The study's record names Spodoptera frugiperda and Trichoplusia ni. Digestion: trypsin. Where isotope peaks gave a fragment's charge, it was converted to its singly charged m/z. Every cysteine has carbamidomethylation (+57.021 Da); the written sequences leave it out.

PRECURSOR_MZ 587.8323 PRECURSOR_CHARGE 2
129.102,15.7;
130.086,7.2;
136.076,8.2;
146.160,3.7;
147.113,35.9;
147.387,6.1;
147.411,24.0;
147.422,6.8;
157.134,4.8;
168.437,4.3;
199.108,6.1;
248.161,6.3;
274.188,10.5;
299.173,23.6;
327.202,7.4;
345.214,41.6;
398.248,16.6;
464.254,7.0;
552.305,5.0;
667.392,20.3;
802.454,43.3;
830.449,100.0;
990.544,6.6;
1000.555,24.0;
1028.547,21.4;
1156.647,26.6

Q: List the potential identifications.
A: ALGRPATYPTK [99%]

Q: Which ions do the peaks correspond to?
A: y1 (147.113), y2 (248.161), y3 (345.214), y9 (990.544), y10++ (552.305), b4 (398.248), b7 (667.392), b8 (830.449), b9++ (464.254), b10 (1028.547), y1-H2O (129.102), y1-NH3 (130.086), y3-H2O (327.202), a2 (157.134), a8 (802.454), a10 (1000.555), internal PT (199.108), immonium Y (136.076)

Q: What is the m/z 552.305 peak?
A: The peak at m/z 552.305 is assigned to y10++, which represents the last 10 residues (LGRPATYPTK), charge 2+.

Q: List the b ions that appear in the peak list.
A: b4, b7, b8, b9 and b10.